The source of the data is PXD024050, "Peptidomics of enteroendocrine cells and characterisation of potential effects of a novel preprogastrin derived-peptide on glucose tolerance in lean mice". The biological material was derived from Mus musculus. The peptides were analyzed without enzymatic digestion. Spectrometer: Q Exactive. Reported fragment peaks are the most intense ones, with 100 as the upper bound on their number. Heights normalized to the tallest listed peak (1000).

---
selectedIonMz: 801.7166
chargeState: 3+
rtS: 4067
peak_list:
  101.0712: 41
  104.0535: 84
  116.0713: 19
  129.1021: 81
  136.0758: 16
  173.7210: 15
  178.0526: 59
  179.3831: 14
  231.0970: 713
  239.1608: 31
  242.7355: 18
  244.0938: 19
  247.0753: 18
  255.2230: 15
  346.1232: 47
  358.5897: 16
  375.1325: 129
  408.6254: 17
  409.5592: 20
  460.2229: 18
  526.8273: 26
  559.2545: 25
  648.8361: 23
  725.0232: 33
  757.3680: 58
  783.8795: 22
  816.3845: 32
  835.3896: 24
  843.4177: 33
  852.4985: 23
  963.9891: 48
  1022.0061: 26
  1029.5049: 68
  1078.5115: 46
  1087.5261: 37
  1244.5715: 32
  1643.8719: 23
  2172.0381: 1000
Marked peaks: 231.0970: y2 +PD | 346.1232: y3 +D | 247.0753: b2 +MD | 375.1325: b3 +Q | 559.2545: b5 +LA | 816.3845: b7 +KE | 1029.5049: b18 2+ | 1078.5115: b19-NH3 2+ | 101.0712: imm. Q | 104.0535: imm. M
Best hit: MDQLAKELTAEKRLEGEDDPD
Match confidence: 0.90
Alternative assignments: none close
PTMs: none | Calculated monoisotopic mass: 2402.1271 Da | Explained intensity: 41% | Source protein: Chromogranin-A (Chga, P26339) | Protein's organism: Mus musculus